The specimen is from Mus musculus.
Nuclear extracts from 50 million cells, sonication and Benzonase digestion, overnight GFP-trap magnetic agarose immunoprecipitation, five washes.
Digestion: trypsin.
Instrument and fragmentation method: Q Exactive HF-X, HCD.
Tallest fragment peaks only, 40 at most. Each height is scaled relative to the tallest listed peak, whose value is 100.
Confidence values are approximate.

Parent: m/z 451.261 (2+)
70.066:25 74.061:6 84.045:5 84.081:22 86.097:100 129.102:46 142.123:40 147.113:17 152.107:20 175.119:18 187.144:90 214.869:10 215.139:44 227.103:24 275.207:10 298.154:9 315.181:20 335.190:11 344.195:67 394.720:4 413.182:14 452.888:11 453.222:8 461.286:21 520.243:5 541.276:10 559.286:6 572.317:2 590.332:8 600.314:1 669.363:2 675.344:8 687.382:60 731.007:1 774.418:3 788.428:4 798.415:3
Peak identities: 147.113 y1, 275.207 y2, 461.286 y3, 590.332 y4, 687.382 y5, 344.195 y5^2, 788.428 y6, 394.720 y6^2, 215.139 b2, 129.102 y1-H2O, 572.317 y4-H2O, 669.363 y5-H2O, 335.190 y5-H2O^2, 187.144 a2, 227.103 internal PE, 315.181 internal WK, 413.182 internal PEW, 541.276 internal PEWK, 70.066 imm. P, 74.061 imm. T, 84.045 imm. E-H2O, 84.081 imm. K-NH3, 86.097 imm. L/I
Best match: LTPEWKK
Chance of being right: 99%
Modified residues: none
Chemical formula: C43H68N10O11
Explained intensity: 81%
Backbone bonds with an ion: 6 of 6
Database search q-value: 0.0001
Source protein: Protein disulfide-isomerase A6 (Pdia6, Q922R8)
Observed mass: 900.507 Da
Residues the ladder does not order: none